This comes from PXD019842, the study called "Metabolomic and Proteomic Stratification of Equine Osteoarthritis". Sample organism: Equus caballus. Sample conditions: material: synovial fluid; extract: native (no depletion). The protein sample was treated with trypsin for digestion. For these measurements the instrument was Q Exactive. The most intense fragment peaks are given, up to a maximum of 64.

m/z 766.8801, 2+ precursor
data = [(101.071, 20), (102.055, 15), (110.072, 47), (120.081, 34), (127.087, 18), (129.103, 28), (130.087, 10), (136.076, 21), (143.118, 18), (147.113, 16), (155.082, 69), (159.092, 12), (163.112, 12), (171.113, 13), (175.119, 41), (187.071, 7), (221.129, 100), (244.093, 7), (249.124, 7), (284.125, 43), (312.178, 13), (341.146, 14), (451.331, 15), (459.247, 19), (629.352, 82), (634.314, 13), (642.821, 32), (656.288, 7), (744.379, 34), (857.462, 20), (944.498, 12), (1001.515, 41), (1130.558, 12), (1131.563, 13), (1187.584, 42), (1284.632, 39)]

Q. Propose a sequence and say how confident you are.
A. {"TFPGEGSLDGLFHR": "very strong"}

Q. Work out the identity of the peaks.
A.
102.055 → immonium E
110.072 → immonium H
120.081 → immonium F
127.087 → int PG-CO
143.118 → int GL-CO
155.082 → int PG
171.113 → int GL
175.119 → y1
187.071 → int GE
221.129 → a2
244.093 → int GEG
249.124 → b2
284.125 → int PGE
312.178 → y2
341.146 → int PGEG
459.247 → y3
629.352 → y5
634.314 → y12-NH3++
642.821 → y12++
744.379 → y6
857.462 → y7
944.498 → y8
1001.515 → y9
1130.558 → y10
1131.563 → y10 iso1
1187.584 → y11
1284.632 → y12

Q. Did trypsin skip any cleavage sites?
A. The peptide contains none.

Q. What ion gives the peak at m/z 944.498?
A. At m/z 944.498: y8, corresponding to the last 8 residues (SLDGLFHR), charge 1+.